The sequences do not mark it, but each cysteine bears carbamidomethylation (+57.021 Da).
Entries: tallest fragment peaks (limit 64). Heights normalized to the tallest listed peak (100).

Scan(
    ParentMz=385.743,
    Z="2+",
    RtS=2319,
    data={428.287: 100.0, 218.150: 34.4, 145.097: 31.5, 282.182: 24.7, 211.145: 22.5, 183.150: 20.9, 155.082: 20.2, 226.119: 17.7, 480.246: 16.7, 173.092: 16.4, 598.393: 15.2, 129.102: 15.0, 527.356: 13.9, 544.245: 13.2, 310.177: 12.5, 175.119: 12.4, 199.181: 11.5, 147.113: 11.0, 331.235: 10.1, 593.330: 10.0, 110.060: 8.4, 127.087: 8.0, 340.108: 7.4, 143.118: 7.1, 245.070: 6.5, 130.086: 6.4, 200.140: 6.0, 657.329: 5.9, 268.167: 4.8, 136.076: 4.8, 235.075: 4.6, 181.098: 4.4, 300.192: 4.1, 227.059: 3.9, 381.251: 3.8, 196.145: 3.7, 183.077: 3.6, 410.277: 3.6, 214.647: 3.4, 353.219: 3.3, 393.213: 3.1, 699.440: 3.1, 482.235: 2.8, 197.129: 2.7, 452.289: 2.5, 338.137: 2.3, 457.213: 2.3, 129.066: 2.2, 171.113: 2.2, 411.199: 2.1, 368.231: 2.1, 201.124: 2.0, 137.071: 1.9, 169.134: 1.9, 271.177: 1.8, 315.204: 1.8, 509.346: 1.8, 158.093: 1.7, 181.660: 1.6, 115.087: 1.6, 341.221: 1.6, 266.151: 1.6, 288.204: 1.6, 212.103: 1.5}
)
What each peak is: 129.102 = y1-H2O, 130.086 = y1-NH3, 143.118 = int AV-CO, 145.097 = a2, 147.113 = y1, 155.082 = b2-H2O, 169.134 = int VP-CO, 171.113 = int AV, 173.092 = b2, 183.150 = int PL-CO, 197.129 = int VP, 200.140 = y2-H2O, 201.124 = y2-NH3, 211.145 = int PL, 214.647 = y4(2+), 218.150 = y2, 226.119 = b3-H2O, 268.167 = int AVP, 282.182 = int PLA, 331.235 = y3, 341.221 = y7-H2O(2+), 381.251 = int AVPL, 410.277 = y4-H2O, 428.287 = y4, 527.356 = y5, 598.393 = y6, 699.440 = y7
Interpretation: ATAVPLAK
Conf.: near certain, 99%
PTMs: none; Elemental formula: C35H63N9O10; Monoisotopic mass: 769.4698 Da; Bond coverage: 7 of 7; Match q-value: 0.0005; Protein: Carbamoyl phosphate synthase large chain (carB, P9WPK3); Taxon: Mycobacterium tuberculosis; Neutral mass: 769.471 Da; Residues whose order the peaks leave open: none

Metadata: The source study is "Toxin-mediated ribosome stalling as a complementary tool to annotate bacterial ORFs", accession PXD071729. Taxonomy: Mycobacterium tuberculosis H37Rv. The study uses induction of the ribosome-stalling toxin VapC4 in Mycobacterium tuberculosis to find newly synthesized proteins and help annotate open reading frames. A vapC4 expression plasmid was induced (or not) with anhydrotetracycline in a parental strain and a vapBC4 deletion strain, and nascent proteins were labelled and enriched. Protein digestion was performed with trypsin. Instrument for these spectra: Orbitrap Eclipse.